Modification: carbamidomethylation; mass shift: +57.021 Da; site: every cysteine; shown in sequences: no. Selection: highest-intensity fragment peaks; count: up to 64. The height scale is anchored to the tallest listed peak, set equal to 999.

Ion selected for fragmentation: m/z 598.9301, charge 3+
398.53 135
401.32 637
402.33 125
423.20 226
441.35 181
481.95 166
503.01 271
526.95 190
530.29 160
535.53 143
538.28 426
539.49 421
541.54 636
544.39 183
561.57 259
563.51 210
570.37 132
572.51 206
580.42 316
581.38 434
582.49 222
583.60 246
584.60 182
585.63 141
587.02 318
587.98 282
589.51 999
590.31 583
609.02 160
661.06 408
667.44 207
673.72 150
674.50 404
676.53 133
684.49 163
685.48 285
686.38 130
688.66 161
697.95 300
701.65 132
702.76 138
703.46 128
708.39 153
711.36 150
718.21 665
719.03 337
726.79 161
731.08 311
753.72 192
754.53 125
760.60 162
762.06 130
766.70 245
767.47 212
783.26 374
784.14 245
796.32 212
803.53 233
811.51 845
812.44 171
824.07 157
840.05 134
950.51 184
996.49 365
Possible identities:
- [+42.0106]-MDADKDTYQFHPER (almost certain, 99%)
Modifications: acetylation on the N-terminus
Molecular formula: C77H111N21O27S
Theoretical neutral mass: 1793.7679 Da
Bonds covered: 5 of 13
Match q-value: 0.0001
Neutral mass: 1793.768 Da
Order not shown by the fragments: D2-D4, K5-Q9, P12-R14
Fragment ions: [(811.51, "y13^2"), (718.21, "b6 or y11^2"), (401.32, "y3"), (541.54, "y13^3"), (538.28, "y4"), (661.06, "y10^2"), (697.95, "b11^2"), (685.48, "y5"), (686.38, "y5 13C"), (402.33, "y3 13C")]

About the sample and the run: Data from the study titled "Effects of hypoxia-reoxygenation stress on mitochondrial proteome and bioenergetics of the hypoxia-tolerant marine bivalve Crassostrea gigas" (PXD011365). Sample origin: Magallana gigas. Sample details: material: gill mitochondria; extract: phosphoprotein-enriched mitochondrial proteins. Proteins were subjected to digestion with trypsin. Precursor fragmentation: CID. MS2 resolution: low (0.5 m/z tolerance).